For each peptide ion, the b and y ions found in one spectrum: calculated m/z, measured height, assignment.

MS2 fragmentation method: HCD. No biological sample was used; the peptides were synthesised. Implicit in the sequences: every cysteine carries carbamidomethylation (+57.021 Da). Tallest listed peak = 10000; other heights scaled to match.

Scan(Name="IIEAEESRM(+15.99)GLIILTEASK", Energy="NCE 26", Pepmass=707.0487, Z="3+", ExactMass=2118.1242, masses=[147.1128, 227.1754, 234.1448, 305.1819, 356.2180, 427.2551, 434.2245, 535.2722, 566.7688, 623.3108, 648.3563, 679.8528, 717.9029, 761.4404, 782.4242, 846.9455, 874.5244, 882.4641, 946.9854, 1003.5273, 1132.5303, 1245.6144, 1358.6985], heights=[100, 2600, 200, 200, 600, 200, 200, 800, 900, 800, 1200, 300, 600, 1400, 600, 1200, 1100, 2600, 10000, 1300, 400, 500, 200], ion=["y1", "b2", "y2", "y3", "b3", "b4", "y4", "y5", "b10^2", "b11^2", "y6", "b12^2", "y13^2", "y7", "y14^2", "y15^2", "y8", "y16^2", "y17^2", "y18^2", "b10", "b11", "b12"])

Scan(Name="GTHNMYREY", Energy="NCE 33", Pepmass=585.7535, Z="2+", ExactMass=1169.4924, masses=[159.0764, 182.0812, 296.1353, 410.1783, 430.6952, 467.2249, 495.2165, 506.7189, 541.2188, 557.2427, 630.2882, 761.3287, 875.3716, 989.4258, 1012.4305], heights=[400, 700, 1600, 800, 300, 800, 600, 7002, 300, 700, 2300, 4199, 10000, 100, 1200], ion=["b2", "y1", "b3", "b4", "b7^2", "y3", "b8^2", "y7^2", "b5", "y8^2", "y4", "y5", "y6", "b8", "y7"])

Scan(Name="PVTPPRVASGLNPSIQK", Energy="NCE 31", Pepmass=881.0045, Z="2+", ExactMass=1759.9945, masses=[147.1128, 197.1284, 275.1714, 298.1761, 388.2554, 572.3402, 595.3380, 643.8644, 686.3832, 687.3804, 732.4201, 743.9225, 782.9439, 807.9517, 818.4883, 1075.6259, 1189.6688, 1373.7535, 1463.8329, 1486.8376, 1614.8962], heights=[1200, 2400, 5098, 3601, 1700, 5601, 3899, 1200, 500, 1700, 3000, 600, 2800, 600, 500, 2300, 10000, 1500, 400, 3799, 400], ion=["y1", "b2", "y2", "b3", "y3", "y5", "b12^2", "b13^2", "y6", "b14^2", "y14^2", "b15^2", "y15^2", "b16^2", "b8", "b11", "b12", "b14", "y14", "b15", "b16"])

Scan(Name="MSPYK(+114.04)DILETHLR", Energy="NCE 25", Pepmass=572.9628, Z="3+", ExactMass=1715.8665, masses=[175.1190, 219.0798, 263.6584, 288.2030, 328.1797, 384.7218, 425.2619, 441.2638, 475.2260, 498.7773, 526.3096, 619.8462, 655.3522, 701.3779, 749.9042, 768.4363, 793.4203, 836.3607, 881.5203, 949.4448, 996.5472, 1238.6852], heights=[227, 1933, 227, 227, 227, 341, 341, 455, 227, 227, 1023, 568, 1591, 682, 10000, 1136, 2386, 341, 114, 455, 341, 114], ion=["y1", "b2", "y4^2", "y2", "y5^2", "y6^2", "y3", "y7^2", "b7^2", "y8^2", "y4", "y9^2", "y5", "y10^2", "y11^2", "y6", "y12^2", "b6", "y7", "b7", "y8", "y9"])

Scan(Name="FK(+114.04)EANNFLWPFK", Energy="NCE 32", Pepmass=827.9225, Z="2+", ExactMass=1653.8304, masses=[147.1128, 294.1812, 390.2136, 391.2340, 519.2562, 577.3133, 590.2933, 754.3882, 754.8697, 837.4658, 951.5087, 965.4476, 1065.5516, 1078.5316, 1136.5887, 1264.6110, 1265.6313], heights=[1100, 2000, 1801, 10000, 1500, 4199, 400, 700, 400, 500, 800, 400, 1200, 1200, 2000, 800, 4800], ion=["y1", "y2", "b2", "y3", "b3", "y4", "b4", "y11^2", "b11^2", "y6", "y7", "b7", "y8", "b8", "y9", "b9", "y10"])

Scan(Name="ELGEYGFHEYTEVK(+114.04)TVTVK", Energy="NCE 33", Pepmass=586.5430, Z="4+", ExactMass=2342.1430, masses=[147.1128, 243.1339, 246.1812, 300.1554, 347.2289, 395.2451, 444.7793, 446.2973, 547.3450, 565.6298, 584.6370, 638.9914, 641.3561, 682.0056, 701.0128, 774.4069, 789.4828, 847.9410, 876.4518, 888.5513, 957.9835, 1017.5939, 1118.6416, 1281.7048, 1410.7474], heights=[5698, 2000, 2800, 1100, 5000, 2000, 3201, 2200, 10000, 800, 800, 1300, 600, 500, 500, 1899, 7300, 700, 2300, 2500, 2700, 1200, 600, 600, 400], ion=["y1", "b2", "y2", "b3", "y3", "y6^2", "y7^2", "y4", "y5", "y13^3", "y14^3", "y15^3", "y10^2", "y16^3", "y17^3", "y12^2", "y6", "y13^2", "y14^2", "y7", "y15^2", "y8", "y9", "y10", "y11"])

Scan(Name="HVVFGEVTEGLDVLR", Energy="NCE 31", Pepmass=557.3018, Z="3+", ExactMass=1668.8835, masses=[175.1190, 237.1346, 288.2030, 308.1949, 336.2030, 384.7056, 387.2714, 435.2294, 451.7507, 483.2714, 502.2984, 540.2929, 615.3824, 669.3355, 672.4039, 768.4039, 801.4465, 869.4516, 902.4942, 1001.5626, 1055.5156], heights=[1400, 2000, 900, 200, 1300, 200, 2100, 1100, 300, 900, 3101, 1100, 1600, 8701, 10000, 3000, 3899, 600, 4299, 200, 500], ion=["y1", "b2", "y2", "y5^2", "b3", "b7^2", "y3", "b8^2", "y8^2", "b4", "y4", "b5", "y5", "b6", "y6", "b7", "y7", "b8", "y8", "y9", "b10"])

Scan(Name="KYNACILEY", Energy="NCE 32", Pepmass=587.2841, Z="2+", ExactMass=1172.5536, masses=[182.0812, 292.1656, 311.1237, 319.1418, 375.6838, 406.2085, 424.2078, 432.2258, 477.2456, 637.2762, 750.3604, 863.4444, 992.4870], heights=[10000, 200, 700, 700, 200, 800, 300, 200, 1300, 5098, 8101, 3401, 1700], ion=["y1", "b2", "y2", "b5^2", "b6^2", "b3", "y3", "b7^2", "b4", "b5", "b6", "b7", "b8"])

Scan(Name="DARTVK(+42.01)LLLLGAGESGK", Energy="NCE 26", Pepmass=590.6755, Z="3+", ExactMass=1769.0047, masses=[204.1343, 291.1663, 357.2007, 359.6901, 413.7427, 416.2322, 420.2089, 470.2847, 477.2303, 526.8268, 543.2885, 548.2675, 583.3688, 605.2889, 611.8795, 713.3940, 718.3730, 826.4781, 831.4570, 939.5622, 944.5411, 1052.6462, 1057.6252], heights=[200, 700, 1899, 700, 3799, 200, 200, 5400, 1300, 2900, 100, 1300, 400, 10000, 400, 1500, 5098, 4099, 2900, 4099, 500, 2700, 200], ion=["y2", "y3", "b6^2", "y8^2", "b7^2", "y9^2", "y4", "b8^2", "y5", "b9^2", "b5", "y6", "b10^2", "y7", "b11^2", "b6", "y8", "b7", "y9", "b8", "y10", "b9", "y11"])

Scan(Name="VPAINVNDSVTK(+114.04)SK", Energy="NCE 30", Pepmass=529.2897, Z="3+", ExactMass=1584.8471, masses=[147.1128, 197.1284, 234.1448, 268.1656, 289.1689, 338.7030, 381.2496, 439.7325, 476.2827, 495.2926, 577.3304, 594.3610, 603.3097, 676.3988, 708.4039, 743.8966, 763.4308, 823.4308, 878.4578, 910.4629, 992.5007, 1009.5313, 1205.6121], heights=[200, 400, 1300, 500, 700, 200, 600, 100, 1801, 2900, 10000, 1500, 100, 2900, 600, 700, 1500, 1700, 1200, 1200, 600, 100, 100], ion=["y1", "b2", "y2", "b3", "y4^2", "y5^2", "b4", "y7^2", "y3", "b5", "y4", "b6", "y10^2", "y5", "b7", "y13^2", "y6", "b8", "y7", "b9", "y8", "b10", "y10"])

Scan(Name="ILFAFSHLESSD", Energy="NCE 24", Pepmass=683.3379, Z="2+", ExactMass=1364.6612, masses=[134.0448, 221.0768, 227.1754, 308.1089, 374.2438, 437.1514, 445.2809, 529.7871, 570.2538, 573.3031, 616.8192, 626.7958, 687.2944, 774.3264, 921.3948, 929.5244, 992.4319, 1058.5669, 1139.5004, 1145.5990, 1252.5845], heights=[1200, 2600, 9502, 2500, 2000, 500, 700, 700, 1899, 600, 300, 500, 700, 1600, 3000, 400, 4099, 2800, 10000, 1200, 1200], ion=["y1", "y2", "b2", "y3", "b3", "y4", "b4", "b9^2", "y10^2", "b10^2", "b11^2", "y11^2", "y6", "y7", "y8", "b8", "y9", "b9", "y10", "b10", "y11"])

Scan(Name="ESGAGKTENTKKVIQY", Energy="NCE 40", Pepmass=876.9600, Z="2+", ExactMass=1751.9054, masses=[182.0812, 217.0819, 274.1034, 310.1397, 345.1405, 402.1619, 423.2238, 530.2569, 616.3175, 631.3046, 650.3872, 665.8517, 722.3937, 760.3472, 778.4822, 874.3901, 975.4378, 1103.5327, 1223.6631, 1231.6277, 1330.6962, 1443.7802], heights=[7661, 2766, 10000, 6382, 7446, 2554, 1277, 3618, 2340, 6382, 2554, 2979, 638, 2554, 638, 1702, 1702, 2340, 851, 1489, 1277, 851], ion=["y1", "b2", "b3", "y2", "b4", "b5", "y3", "b6", "b12^2", "b7", "y5", "b13^2", "b14^2", "b8", "y6", "b9", "b10", "b11", "y10", "b12", "b13", "b14"])

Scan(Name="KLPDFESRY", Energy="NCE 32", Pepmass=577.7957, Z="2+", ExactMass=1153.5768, masses=[242.1863, 425.2143, 457.2061, 513.7482, 554.2569, 701.3253, 816.3522, 913.4050, 1026.4891], heights=[1200, 1200, 5000, 400, 500, 2900, 1700, 10000, 800], ion=["b2", "y3", "y7^2", "y8^2", "y4", "y5", "y6", "y7", "y8"])